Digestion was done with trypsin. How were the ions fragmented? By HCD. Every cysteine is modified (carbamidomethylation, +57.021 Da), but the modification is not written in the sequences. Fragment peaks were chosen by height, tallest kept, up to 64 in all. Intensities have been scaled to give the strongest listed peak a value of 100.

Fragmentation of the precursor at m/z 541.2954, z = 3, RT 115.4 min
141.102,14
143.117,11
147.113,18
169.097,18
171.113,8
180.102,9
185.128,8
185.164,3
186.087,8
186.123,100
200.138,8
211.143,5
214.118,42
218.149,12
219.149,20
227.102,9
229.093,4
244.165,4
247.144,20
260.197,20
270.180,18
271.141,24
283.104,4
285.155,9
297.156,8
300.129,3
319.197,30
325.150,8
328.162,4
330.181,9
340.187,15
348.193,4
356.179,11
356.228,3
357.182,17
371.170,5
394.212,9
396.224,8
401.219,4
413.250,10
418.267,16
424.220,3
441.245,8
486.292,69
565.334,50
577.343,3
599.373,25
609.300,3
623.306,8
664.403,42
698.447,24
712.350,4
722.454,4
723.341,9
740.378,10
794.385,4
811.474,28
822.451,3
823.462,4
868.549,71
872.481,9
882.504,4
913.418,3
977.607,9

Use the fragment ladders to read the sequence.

Since the precursor at m/z 541.2954 has charge 3+, its neutral mass is 1620.864 Da.

y series, read from the C-terminus, starting from water plus a proton (19.018):
y1 147.113: +128.095 = K
y2 218.149: +71.036 = A
y3 319.197: +101.048 = T
y4 418.267: +99.070 = V
y5 565.334: +147.067 = F
y6 664.403: +99.069 = V
y7 811.474: +147.071 = F
y8 882.504: +71.030 = A
From the last y ion to the whole peptide (MH+): 739.37 = a gap, not read here

b ladder, starting at 1.007 for a proton, read from the N-terminus:
b? 271.141: +270.134 = a gap that fits N + R (order open)
b? 328.162: +57.021 = G
b? 441.245: +113.083 = L/I
b? 740.378: +299.133 = a gap, not read here

Partial sequence: [270.134]GL[299.133]AFVFVTAK. Read L as L or I.

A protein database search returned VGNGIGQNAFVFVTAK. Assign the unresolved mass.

270.134 = VGN (calculated 270.133)
299.133 = GQN (calculated 299.123)
Whole peptide: calculated 1620.862 Da, measured 1620.864.

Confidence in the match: 0.99
Peak annotations: [(565.334, "y5"), (664.403, "y6"), (319.197, "y3"), (811.474, "y7"), (271.141, "b3"), (147.113, "y1"), (418.267, "y4"), (218.149, "y2"), (740.378, "b8"), (413.250, "a5"), (723.341, "b8-NH3"), (394.212, "internal-FVF"), (285.155, "internal-NGI"), (330.181, "internal-FVT-H2O"), (441.245, "b5"), (200.138, "y2-H2O"), (371.170, "internal-GQNA"), (328.162, "b4"), (794.385, "b9-NH3"), (882.504, "y8"), (229.093, "internal-GNG"), (348.193, "internal-FVT"), (609.300, "b7-NH3"), (300.129, "internal-GQN"), (424.220, "b5-NH3")]
Another precursor seems to contribute: NVGLVLPELK, charge 2, m/z 541.33; its peaks: b2 214.118, y2 260.197, y4 486.292, y5 599.373, y6 698.447, y8 868.549